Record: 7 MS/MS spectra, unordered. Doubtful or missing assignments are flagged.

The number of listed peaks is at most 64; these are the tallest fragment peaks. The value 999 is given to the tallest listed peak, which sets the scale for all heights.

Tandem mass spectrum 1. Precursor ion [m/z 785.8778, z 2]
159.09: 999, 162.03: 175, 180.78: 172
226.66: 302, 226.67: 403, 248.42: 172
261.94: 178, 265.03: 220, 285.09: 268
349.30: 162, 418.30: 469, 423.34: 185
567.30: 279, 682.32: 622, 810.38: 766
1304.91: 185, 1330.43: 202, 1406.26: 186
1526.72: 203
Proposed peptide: [TMTpro]-IC[Methylthio]DQWDALGSL - 60%; else another sequence or form - 40%
Matched peaks: 418.30 = b1 | 567.30 = b2 | 682.32 = b3 | 810.38 = b4 | 265.03 = int(C[Methylthio]D) | 159.09 = W immonium

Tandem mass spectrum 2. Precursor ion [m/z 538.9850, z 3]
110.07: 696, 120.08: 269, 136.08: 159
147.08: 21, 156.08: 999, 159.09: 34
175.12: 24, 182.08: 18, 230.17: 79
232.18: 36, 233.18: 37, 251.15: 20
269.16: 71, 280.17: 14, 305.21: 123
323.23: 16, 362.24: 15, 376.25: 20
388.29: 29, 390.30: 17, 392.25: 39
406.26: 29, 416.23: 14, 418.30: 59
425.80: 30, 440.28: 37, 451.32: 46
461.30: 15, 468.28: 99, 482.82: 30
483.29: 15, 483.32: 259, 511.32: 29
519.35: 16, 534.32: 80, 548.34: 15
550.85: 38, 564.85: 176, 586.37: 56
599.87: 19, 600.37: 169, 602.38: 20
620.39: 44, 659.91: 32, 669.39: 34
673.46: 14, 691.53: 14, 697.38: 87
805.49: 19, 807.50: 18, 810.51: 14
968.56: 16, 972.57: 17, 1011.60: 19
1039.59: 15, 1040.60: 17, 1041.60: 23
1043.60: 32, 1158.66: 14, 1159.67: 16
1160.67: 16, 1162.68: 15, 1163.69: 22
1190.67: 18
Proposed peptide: [TMTpro]-LK[TMTpro]DYAFIH - 99%
Monoisotopic mass: 1613.9427 Da; Precursor mass error: -5.9 ppm; Share of listed intensity explained: 68%; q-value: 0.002; Specificity: one end was not made by the enzyme
Matched peaks: 156.08 = y1 | 269.16 = y2 | 416.23 = y3 | 418.30 = b1 | 425.80 = b2²⁺ | 483.32 = b3²⁺ | 564.85 = b4²⁺ | 600.37 = b5²⁺ | 251.15 = y2-H2O | 390.30 = a1 | 548.34 = int(K[TMTpro]D) | 110.07 = H immonium | 120.08 = F immonium | 136.08 = Y immonium | 305.21 = intact tag

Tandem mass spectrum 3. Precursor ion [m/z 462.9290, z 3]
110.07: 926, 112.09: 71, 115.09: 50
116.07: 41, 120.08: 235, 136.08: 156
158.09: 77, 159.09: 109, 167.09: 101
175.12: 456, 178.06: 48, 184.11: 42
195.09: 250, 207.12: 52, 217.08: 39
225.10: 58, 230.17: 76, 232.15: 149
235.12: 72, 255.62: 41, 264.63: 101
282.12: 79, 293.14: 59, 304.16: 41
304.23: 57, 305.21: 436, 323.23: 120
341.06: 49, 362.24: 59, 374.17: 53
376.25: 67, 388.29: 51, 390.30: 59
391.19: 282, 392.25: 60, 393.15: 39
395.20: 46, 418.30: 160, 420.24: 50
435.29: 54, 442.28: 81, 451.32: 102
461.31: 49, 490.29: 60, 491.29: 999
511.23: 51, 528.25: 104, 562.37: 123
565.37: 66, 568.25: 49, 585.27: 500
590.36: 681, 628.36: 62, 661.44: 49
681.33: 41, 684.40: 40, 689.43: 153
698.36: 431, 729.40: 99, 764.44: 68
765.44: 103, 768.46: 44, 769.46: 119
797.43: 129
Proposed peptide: [TMTpro]-WVVLGHSER - 99%
Monoisotopic mass: 1385.7740 Da; Precursor mass error: -6.4 ppm; Share of listed intensity explained: 71%; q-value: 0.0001; Specificity: one end was not made by the enzyme
Matched peaks: 175.12 = y1 | 304.16 = y2 | 391.19 = y3 | 528.25 = y4 | 264.63 = y4²⁺ | 585.27 = y5 | 293.14 = y5²⁺ | 698.36 = y6 | 797.43 = y7 | 491.29 = b1 | 590.36 = b2 | 689.43 = b3 | 158.09 = y1-NH3 | 374.17 = y3-NH3 | 511.23 = y4-NH3 | 255.62 = y4-H2O²⁺ | 568.25 = y5-NH3 | 681.33 = y6-NH3 | 562.37 = a2 | 661.44 = a3 | 167.09 = int(GH-CO) | 195.09 = int(GH) | 217.08 = int(SE) | 225.10 = int(HS) | 282.12 = int(GHS) | 395.20 = int(LGHS) | 110.07 = H immonium | 112.09 = R-NH3 immonium | 159.09 = W immonium | 305.21 = intact tag

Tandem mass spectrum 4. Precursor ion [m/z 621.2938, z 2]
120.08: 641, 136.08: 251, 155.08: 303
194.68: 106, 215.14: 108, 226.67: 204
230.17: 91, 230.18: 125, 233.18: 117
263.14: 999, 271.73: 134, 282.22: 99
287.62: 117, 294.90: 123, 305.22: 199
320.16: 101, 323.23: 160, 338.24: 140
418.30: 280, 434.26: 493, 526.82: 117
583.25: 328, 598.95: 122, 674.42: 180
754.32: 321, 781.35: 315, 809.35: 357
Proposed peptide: [TMTpro]-EC[Methylthio]PEIGPF - 99%
Monoisotopic mass: 1240.5793 Da; Precursor mass error: -5.0 ppm; Share of listed intensity explained: 57%; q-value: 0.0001; Specificity: one end was not made by the enzyme
Matched peaks: 263.14 = y2 | 320.16 = y3 | 434.26 = b1 | 583.25 = b2 | 809.35 = b4 | 781.35 = a4 | 155.08 = int(GP) | 120.08 = F immonium | 305.22 = intact tag

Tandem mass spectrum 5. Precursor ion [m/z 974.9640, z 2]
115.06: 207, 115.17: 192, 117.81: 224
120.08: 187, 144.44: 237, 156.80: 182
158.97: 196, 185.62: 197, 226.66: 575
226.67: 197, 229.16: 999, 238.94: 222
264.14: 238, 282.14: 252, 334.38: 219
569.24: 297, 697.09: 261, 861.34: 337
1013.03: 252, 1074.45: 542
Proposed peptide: [TMTpro]-C[Methylthio]DYENVPTTVFTPL - 85%; else another sequence or form - 15%
Monoisotopic mass: 1947.9283 Da; Precursor mass error: -7.6 ppm; Share of listed intensity explained: 39%; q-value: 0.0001; Specificity: one end was not made by the enzyme
Matched peaks: 229.16 = y2 | 569.24 = b2 | 861.34 = b4 | 1074.45 = b6 | 120.08 = F immonium

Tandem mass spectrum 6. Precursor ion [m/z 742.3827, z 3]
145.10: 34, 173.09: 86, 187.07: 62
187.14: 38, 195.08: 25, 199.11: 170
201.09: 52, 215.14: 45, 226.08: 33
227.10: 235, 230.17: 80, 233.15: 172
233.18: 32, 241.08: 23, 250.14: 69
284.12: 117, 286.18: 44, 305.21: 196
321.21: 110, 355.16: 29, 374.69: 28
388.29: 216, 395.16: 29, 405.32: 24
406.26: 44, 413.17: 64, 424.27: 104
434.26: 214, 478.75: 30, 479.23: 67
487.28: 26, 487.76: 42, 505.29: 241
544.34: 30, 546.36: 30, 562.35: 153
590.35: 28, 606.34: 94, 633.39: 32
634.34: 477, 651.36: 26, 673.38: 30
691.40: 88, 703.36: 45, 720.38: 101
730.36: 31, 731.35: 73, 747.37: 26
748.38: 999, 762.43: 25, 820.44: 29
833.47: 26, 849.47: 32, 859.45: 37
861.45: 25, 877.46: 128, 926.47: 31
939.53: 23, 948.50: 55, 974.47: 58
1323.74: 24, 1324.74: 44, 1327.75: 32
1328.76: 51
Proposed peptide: [TMTpro]-EAENPEGEEK[TMTpro]EAATL - 99%
Monoisotopic mass: 2224.1356 Da; Precursor mass error: -4.2 ppm; Share of listed intensity explained: 71%; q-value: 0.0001; Specificity: one end was not made by the enzyme
Matched peaks: 233.15 = y2 | 434.26 = b1 | 505.29 = b2 | 634.34 = b3 | 748.38 = b4 | 974.47 = b6 | 861.45 = b10²⁺ | 215.14 = y2-H2O | 286.18 = y3-H2O | 487.28 = b2-H2O | 730.36 = b4-H2O | 731.35 = b4-NH3 | 406.26 = a1 | 606.34 = a3 | 720.38 = a4 | 145.10 = int(AT-CO) | 173.09 = int(AT) | 187.07 = int(EG) | 199.11 = int(PE-CO) | 201.09 = int(AE) | 227.10 = int(PE) | 284.12 = int(PEG) | 413.17 = int(PEGE) | 544.34 = int(EK[TMTpro]-H2O) | 562.35 = int(EK[TMTpro]) | 633.39 = int(K[TMTpro]EA) | 673.38 = int(EEK[TMTpro]-H2O) | 691.40 = int(EEK[TMTpro]) | 762.43 = int(EK[TMTpro]EA) | 820.44 = int(EEK[TMTpro]E) | 305.21 = intact tag

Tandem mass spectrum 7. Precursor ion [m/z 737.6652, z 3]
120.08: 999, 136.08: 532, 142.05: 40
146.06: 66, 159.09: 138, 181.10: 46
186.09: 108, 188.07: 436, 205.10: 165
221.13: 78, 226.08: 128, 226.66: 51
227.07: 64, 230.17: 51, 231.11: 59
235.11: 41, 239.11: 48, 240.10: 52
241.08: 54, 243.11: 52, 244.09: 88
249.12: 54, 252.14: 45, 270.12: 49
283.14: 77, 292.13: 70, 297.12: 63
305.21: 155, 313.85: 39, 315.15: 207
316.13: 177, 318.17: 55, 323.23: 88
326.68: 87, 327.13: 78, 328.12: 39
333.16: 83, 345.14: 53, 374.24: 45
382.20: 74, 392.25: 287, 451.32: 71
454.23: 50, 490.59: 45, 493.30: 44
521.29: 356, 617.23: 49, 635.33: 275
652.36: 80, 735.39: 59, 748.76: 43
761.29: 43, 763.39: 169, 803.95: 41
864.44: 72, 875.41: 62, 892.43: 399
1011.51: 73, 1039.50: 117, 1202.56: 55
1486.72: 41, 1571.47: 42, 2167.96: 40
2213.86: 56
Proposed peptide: [TMTpro]-SENQEFYQDTFGQQW - 99%
Monoisotopic mass: 2209.9877 Da; Precursor mass error: -6.3 ppm; Share of listed intensity explained: 70%; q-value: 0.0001; Specificity: one end was not made by the enzyme
Matched peaks: 205.10 = y1 | 333.16 = y2 | 392.25 = b1 | 521.29 = b2 | 635.33 = b3 | 763.39 = b4 | 892.43 = b5 | 1039.50 = b6 | 1202.56 = b7 | 315.15 = y2-H2O | 316.13 = y2-NH3 | 875.41 = b5-NH3 | 493.30 = a2 | 735.39 = a4 | 864.44 = a5 | 1011.51 = a6 | 186.09 = int(GQ) | 221.13 = int(TF-CO) | 226.08 = int(EN-H2O) | 231.11 = int(TF-H2O) | 243.11 = int(NQ) | 244.09 = int(EN) | 249.12 = int(TF) | 292.13 = int(YQ) | 327.13 = int(QDT-H2O) | 345.14 = int(QDT) | 120.08 = F immonium | 136.08 = Y immonium | 159.09 = W immonium | 305.21 = intact tag

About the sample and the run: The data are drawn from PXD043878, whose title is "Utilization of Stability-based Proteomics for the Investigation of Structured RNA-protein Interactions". Organism of origin: Homo sapiens. Sample details: strain: LNCaP; material: nuclear lysate. The digestion used trypsin. Fragment spectra were generated by HCD and measured on Orbitrap Exploris 480.